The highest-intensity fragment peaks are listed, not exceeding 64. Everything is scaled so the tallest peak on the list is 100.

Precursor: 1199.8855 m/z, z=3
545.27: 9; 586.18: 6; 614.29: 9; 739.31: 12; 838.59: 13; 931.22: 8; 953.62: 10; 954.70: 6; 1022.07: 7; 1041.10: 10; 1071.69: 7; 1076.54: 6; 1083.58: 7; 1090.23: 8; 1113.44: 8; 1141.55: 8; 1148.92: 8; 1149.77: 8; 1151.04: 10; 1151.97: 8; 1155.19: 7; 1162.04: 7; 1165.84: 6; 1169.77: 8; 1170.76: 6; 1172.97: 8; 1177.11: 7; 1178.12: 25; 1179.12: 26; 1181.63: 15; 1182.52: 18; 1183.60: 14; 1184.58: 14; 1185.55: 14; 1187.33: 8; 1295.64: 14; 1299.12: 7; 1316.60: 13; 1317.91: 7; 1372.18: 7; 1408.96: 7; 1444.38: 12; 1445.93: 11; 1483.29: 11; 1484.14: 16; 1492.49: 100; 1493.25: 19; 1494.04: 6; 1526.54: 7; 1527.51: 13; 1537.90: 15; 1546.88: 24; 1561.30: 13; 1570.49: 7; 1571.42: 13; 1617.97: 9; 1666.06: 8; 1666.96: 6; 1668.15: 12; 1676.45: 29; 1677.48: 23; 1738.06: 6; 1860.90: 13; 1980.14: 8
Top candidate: FLSEHPGGEEVLLEQAGADATESFEDVGHSPDAR selected as M+1
Confidence: 60%
Not ruled out: FLSEHPGGEEVLLEQ[Deamidated]AGADATESFEDVGHSPDAR [25%]; anything else [15%]
Protein: Cytochrome b5 type B (Cyb5b, Q9CQX2)
What each peak is for the first candidate:
545.27  y5
614.29  b5
739.31  y7
838.59  y8
931.22  y18²⁺
953.62  y9
1041.10  y30³⁺
1076.54  b21²⁺
1083.58  b10
1182.52  b11
1183.60  b11 M+1
1184.58  b23²⁺
1295.64  b12
1316.60  y12
1408.96  b13
1445.93  y13
1483.29  y29-H2O²⁺
1492.49  y29²⁺
1537.90  b14
1546.88  y14
1570.49  b30²⁺
1617.97  y15
1666.06  b15
1666.96  b15 M+1
1676.45  b32²⁺
1860.90  y18
1980.14  b19

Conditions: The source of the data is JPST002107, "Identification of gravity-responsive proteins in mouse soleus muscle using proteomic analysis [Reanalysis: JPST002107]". Taxonomy: Mus musculus. The proteins underwent trypsin digestion. Instrument and fragmentation method: LTQ Orbitrap Elite, CID. The fragment scans are low resolution (about ±0.5 m/z).